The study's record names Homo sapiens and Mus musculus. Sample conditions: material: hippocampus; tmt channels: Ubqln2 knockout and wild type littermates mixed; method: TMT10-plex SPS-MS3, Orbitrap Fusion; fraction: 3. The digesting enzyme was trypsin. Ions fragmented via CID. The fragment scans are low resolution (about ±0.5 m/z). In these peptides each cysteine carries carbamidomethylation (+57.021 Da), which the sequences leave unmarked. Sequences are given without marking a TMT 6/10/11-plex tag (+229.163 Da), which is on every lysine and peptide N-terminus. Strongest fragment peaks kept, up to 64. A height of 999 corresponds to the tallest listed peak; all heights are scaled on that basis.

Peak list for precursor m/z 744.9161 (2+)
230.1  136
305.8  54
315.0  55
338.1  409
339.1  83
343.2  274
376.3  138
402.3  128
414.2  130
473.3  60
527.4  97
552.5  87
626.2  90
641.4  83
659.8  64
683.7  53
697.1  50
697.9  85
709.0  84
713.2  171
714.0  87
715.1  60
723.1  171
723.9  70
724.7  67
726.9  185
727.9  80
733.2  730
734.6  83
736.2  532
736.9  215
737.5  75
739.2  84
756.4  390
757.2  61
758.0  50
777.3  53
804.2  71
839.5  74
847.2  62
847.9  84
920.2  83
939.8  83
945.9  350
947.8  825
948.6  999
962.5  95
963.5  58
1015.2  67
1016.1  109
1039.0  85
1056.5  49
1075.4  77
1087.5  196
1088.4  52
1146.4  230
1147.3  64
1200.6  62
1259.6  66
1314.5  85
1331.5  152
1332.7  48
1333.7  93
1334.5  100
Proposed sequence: IALNDTTEINR (confidence 99%)
Calculated monoisotopic mass: 1487.8147 Da; Neutral mass: 1487.818 Da; Order not shown by the fragments: T6-E8
Interpreted peaks: 315.0 is a1; 343.2 is b1; 402.3 is y3; 414.2 is b2; 527.4 is b3; 641.4 is b4; 733.2 is y6; 736.2 is parent-H2O(2+); 739.2 is b5-NH3; 756.4 is b5; 757.2 is b5+i; 839.5 is b6-H2O; 962.5 is y8; 963.5 is y8+i; 1075.4 is y9; 1087.5 is b8; 1088.4 is b8+i; 1146.4 is y10; 1147.3 is y10+i; 1200.6 is b9; 1314.5 is b10